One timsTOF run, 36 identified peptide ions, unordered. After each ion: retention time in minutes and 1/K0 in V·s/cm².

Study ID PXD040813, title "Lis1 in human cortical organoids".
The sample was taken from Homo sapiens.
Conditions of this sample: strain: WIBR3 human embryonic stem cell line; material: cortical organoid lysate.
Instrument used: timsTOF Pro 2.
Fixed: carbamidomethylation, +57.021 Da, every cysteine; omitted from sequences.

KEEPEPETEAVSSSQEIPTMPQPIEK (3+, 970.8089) RT 50.6 min; 1/K0 = 1.017
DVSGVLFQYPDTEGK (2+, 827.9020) RT 59.9 min; 1/K0 = 0.993
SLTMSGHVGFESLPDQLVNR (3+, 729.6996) RT 60.7 min; 1/K0 = 0.876
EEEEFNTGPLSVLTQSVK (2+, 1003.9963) RT 72.3 min; 1/K0 = 1.140
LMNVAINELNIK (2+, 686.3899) RT 58.8 min; 1/K0 = 0.956
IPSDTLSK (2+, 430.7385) RT 14.2 min; 1/K0 = 0.746
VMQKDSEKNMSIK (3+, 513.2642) RT 8.3 min; 1/K0 = 0.783
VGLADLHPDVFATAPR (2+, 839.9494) RT 59.1 min; 1/K0 = 1.078
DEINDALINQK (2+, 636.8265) RT 37.8 min; 1/K0 = 0.910
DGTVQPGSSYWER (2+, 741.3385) RT 36.4 min; 1/K0 = 0.967
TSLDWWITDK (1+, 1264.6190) RT 63.2 min; 1/K0 = 1.521
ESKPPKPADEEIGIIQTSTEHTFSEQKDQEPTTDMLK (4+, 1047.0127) RT 56.3 min; 1/K0 = 1.091
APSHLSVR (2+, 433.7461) RT 6.3 min; 1/K0 = 0.762
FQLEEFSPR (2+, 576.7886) RT 49.9 min; 1/K0 = 0.875
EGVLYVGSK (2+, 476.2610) RT 25.8 min; 1/K0 = 0.792
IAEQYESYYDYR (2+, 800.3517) RT 41.9 min; 1/K0 = 0.981
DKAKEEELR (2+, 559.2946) RT 2.1 min; 1/K0 = 0.839
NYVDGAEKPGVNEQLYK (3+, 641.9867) RT 33.5 min; 1/K0 = 0.829
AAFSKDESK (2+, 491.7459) RT 1.0 min; 1/K0 = 0.779
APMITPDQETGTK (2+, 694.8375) RT 24.8 min; 1/K0 = 0.945
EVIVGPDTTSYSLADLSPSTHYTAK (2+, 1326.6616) RT 60.0 min; 1/K0 = 1.266
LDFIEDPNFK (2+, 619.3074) RT 56.0 min; 1/K0 = 0.902
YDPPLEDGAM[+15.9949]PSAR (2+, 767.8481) RT 31.4 min; 1/K0 = 0.965
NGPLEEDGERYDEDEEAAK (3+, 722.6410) RT 27.4 min; 1/K0 = 0.882
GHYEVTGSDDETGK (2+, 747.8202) RT 9.1 min; 1/K0 = 0.943
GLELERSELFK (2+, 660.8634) RT 56.4 min; 1/K0 = 0.931
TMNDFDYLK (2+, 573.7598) RT 45.1 min; 1/K0 = 0.875
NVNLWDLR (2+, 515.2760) RT 54.4 min; 1/K0 = 0.821
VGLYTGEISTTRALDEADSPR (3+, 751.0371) RT 46.6 min; 1/K0 = 0.876
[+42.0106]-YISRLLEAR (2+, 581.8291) RT 42.9 min; 1/K0 = 0.871
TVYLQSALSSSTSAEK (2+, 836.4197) RT 41.3 min; 1/K0 = 1.033
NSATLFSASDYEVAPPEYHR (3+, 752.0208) RT 54.3 min; 1/K0 = 0.943
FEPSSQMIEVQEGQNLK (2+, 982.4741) RT 48.8 min; 1/K0 = 1.106
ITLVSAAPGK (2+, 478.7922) RT 28.9 min; 1/K0 = 0.793
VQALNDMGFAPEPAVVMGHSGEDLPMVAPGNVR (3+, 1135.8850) RT 74.3 min; 1/K0 = 1.076
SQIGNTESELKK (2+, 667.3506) RT 11.8 min; 1/K0 = 0.923